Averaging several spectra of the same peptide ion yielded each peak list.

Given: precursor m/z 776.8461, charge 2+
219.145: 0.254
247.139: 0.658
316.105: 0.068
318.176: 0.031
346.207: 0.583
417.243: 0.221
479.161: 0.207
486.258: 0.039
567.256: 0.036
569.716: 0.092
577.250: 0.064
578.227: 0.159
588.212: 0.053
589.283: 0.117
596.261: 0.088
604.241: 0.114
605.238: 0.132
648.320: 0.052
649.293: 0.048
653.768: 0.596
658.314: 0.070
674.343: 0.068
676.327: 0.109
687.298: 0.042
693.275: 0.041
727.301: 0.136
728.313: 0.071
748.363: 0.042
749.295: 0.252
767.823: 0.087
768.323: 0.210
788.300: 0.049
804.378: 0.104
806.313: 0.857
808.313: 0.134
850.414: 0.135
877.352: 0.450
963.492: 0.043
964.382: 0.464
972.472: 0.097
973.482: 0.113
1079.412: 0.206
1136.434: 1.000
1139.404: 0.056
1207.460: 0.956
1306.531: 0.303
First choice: VFVAGDSAGGNVC(cam)HY [0.99]
Mods: carbamidomethylation on C13
Formula: C67H97N19O22S
Monoisotopic mass: 1551.6776 Da
Share of listed intensity explained: 84%
What each peak is:
219.145: 0.254 <a2>
247.139: 0.658 <b2>
316.105: 0.068 <unknown>
318.176: 0.031 <int(FVA)>
346.207: 0.583 <b3>
417.243: 0.221 <b4>
479.161: 0.207 <y3>
486.258: 0.039 <unknown>
567.256: 0.036 <unknown>
569.716: 0.092 <unknown>
577.250: 0.064 <unknown>
578.227: 0.159 <y4>
588.212: 0.053 <unknown>
589.283: 0.117 <b6>
596.261: 0.088 <unknown>
604.241: 0.114 <y12++>
605.238: 0.132 <unknown>
648.320: 0.052 <a7>
649.293: 0.048 <unknown>
653.768: 0.596 <y13++>
658.314: 0.070 <b7-H2O>
674.343: 0.068 <unknown>
676.327: 0.109 <b7>
687.298: 0.042 <unknown>
693.275: 0.041 <unknown>
727.301: 0.136 <y14++>
728.313: 0.071 <unknown>
748.363: 0.042 <unknown>
749.295: 0.252 <y6>
767.823: 0.087 <precursor-H2O++>
768.323: 0.210 <precursor-NH3++>
788.300: 0.049 <unknown>
804.378: 0.104 <b9>
806.313: 0.857 <y7>
808.313: 0.134 <unknown>
850.414: 0.135 <unknown>
877.352: 0.450 <y8>
963.492: 0.043 <unknown>
964.382: 0.464 <y9>
972.472: 0.097 <unknown>
973.482: 0.113 <unknown>
1079.412: 0.206 <y10>
1136.434: 1.000 <y11>
1139.404: 0.056 <unknown>
1207.460: 0.956 <y12>
1306.531: 0.303 <y13>

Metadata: Biological source: Zea mays. The method of fragmentation was CID.